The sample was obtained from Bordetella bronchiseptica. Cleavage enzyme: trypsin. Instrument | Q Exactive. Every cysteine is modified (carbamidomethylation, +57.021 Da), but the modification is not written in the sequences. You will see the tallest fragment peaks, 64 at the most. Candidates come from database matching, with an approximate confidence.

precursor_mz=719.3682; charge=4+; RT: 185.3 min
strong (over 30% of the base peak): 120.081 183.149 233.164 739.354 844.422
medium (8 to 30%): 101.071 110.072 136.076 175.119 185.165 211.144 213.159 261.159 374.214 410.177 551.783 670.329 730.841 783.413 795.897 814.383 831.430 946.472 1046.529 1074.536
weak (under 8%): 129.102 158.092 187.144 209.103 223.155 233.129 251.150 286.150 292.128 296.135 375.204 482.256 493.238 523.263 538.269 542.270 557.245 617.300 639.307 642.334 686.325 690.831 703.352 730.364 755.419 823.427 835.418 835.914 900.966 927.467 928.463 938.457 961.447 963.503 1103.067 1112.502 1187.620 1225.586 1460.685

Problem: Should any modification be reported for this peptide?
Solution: No modifications to list.

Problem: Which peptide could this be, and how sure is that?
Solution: LFNSAHIYQIPLPYDRDTLNEAQR
ID confidence: very high

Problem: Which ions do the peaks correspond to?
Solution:
Q immonium 101.071
H immonium 110.072
F immonium 120.081
Y immonium 136.076
y1-NH3 158.092
y1 175.119
int(IP-CO) 183.149
int(AH) 209.103
int(IP) 211.144
int(HI-CO) 223.155
a2 233.164
int(HI) 251.150
b2 261.159
y2-NH3 286.150
int(YQ) 292.128
int(SAH) 296.135
y3 374.214
b3 375.204
int(NSAH) 410.177
y12^3+ 493.238
int(HIYQ) 542.270
y9^2+ 551.783
y5 617.300
a6 642.334
b6 670.329
y11^2+ 690.831
y12-NH3^2+ 730.841
y12^2+ 739.354
a7 755.419
b7 783.413
y13^2+ 795.897
y7 831.430
y14-H2O^2+ 835.418
y14-NH3^2+ 835.914
y14^2+ 844.422
y15^2+ 900.966
b8-H2O 928.463
b8 946.472
y17^2+ 1046.529
b9 1074.536
y18^2+ 1103.067
b10 1187.620
y12-NH3 1460.685

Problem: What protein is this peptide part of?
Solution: Branched-chain-amino-acid aminotransferase (ilvE, A0ABR4RBG7), residues 62 to 85.

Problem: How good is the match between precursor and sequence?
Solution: Expected m/z 719.3688; deviation -0.8 ppm.

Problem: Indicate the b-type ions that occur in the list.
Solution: b2, b3, b6, b7, b8, b9 and b10.

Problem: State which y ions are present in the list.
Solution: y1, y3, y5, y7, y9, y11, y12, y13, y14, y15, y17 and y18.